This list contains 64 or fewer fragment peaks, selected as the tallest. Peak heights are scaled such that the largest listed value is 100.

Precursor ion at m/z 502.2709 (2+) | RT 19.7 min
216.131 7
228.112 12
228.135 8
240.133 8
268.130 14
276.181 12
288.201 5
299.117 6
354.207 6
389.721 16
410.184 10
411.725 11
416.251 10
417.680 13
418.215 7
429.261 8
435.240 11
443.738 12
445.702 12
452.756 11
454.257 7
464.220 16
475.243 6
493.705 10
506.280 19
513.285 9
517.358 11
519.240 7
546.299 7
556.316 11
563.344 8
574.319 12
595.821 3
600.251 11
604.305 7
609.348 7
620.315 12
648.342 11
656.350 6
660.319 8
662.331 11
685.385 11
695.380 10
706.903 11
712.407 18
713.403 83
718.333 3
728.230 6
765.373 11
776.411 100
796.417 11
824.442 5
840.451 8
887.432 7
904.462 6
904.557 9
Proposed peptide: VQGVNAM(+15.99)IR
Reliability: secure
Modified residues: oxidation on M7; Error: -0.8 ppm; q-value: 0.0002; Precursor neutral mass: 1002.527 Da; Stretches of unproven order: G3-V4, I8-R9
Assignments: 288.201 is y2, 435.240 is y3, 506.280 is y4, 620.315 is y5, 776.411 is y7, 904.462 is y8, 228.135 is b2, 418.215 is y3-NH3, 712.407 is y7-CH4SO, 887.432 is y8-NH3, 268.130 is b3-NH3

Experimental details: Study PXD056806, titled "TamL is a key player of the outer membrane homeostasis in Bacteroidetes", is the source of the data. The sample derives from Flavobacterium johnsoniae. The sample: medium: CYE medium. Digestion enzyme: trypsin. Spectra from timsTOF Pro.